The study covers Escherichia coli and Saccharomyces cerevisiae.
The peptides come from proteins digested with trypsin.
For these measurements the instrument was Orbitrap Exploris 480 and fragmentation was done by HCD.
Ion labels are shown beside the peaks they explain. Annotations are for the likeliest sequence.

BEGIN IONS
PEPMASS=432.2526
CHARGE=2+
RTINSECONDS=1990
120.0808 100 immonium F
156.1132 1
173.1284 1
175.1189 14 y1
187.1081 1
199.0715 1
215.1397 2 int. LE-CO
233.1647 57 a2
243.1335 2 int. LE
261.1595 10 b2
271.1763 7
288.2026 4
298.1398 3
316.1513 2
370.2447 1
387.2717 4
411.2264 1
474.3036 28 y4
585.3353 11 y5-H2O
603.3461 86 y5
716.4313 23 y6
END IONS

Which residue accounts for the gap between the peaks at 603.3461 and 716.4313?
Spacing 113.0852 -> leucine or isoleucine (L/I), residue mass 113.0841.

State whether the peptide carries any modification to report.
No, there is none to report.

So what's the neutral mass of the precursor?
By the relation M = (m/z − 1.00728) × 2, M is 862.491 Da.

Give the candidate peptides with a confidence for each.
FLEVISR 90%

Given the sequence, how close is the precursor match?
theoretical_mz=432.2529; error=-0.7 ppm.

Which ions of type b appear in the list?
b2.

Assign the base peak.
Assignment for m/z 120.0808: immonium F, i.e. the immonium ion of phenylalanine.